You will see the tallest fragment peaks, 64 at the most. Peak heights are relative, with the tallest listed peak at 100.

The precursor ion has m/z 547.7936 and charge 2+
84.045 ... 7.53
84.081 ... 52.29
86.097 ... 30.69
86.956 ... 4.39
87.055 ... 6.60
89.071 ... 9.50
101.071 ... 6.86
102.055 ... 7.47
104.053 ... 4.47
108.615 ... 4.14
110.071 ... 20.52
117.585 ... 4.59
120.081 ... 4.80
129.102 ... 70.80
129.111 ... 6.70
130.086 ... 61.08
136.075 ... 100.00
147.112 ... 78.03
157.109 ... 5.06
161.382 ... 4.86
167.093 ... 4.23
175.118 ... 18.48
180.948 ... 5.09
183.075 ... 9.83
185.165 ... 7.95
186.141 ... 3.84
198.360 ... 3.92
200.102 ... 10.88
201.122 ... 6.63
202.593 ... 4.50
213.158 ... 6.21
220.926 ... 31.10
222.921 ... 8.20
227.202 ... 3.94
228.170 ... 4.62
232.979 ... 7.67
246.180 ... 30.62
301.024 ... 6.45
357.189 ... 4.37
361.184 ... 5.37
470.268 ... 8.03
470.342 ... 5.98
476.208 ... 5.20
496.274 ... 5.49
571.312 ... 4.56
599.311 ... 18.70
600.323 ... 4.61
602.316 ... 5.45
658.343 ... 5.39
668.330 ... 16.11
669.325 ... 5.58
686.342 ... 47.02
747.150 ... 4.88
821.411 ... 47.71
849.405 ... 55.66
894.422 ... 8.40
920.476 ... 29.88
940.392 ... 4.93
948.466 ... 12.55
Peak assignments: 147.112 [y1] | 246.180 [y2] | 496.274 [y4] | 357.189 [b3] | 470.268 [b4] | 599.311 [b5] | 686.342 [b6] | 849.405 [b7] | 948.466 [b8] | 129.102 [y1-H2O] | 130.086 [y1-NH3] | 228.170 [y2-H2O] | 920.476 [y8-H2O] | 668.330 [b6-H2O] | 129.111 [a1] | 821.411 [a7] | 84.045 [immonium E-H2O] | 84.081 [immonium K-NH3] | 86.097 [immonium L/I] | 102.055 [immonium E] | 136.075 [immonium Y]
First choice: REALESYVK [confident, 99%]
Modifications: none
Share of listed intensity explained: 72%
Species: Nitrospira moscoviensis
Residues whose order the peaks leave open: R1-A3

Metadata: Organism(s): Nitrospira moscoviensis. Sample details: run type: fraction series; strain: M-1; genome: NZ_CP011801.1; material: cells; medium: NOB mineral salts medium with nitrite; setting: membrane bioreactor, steady state; extract: soluble protein fraction, high pH reversed-phase fractionated; fraction: high pH fraction 2. Protease used: trypsin. Measurements were performed with Q Exactive as the instrument.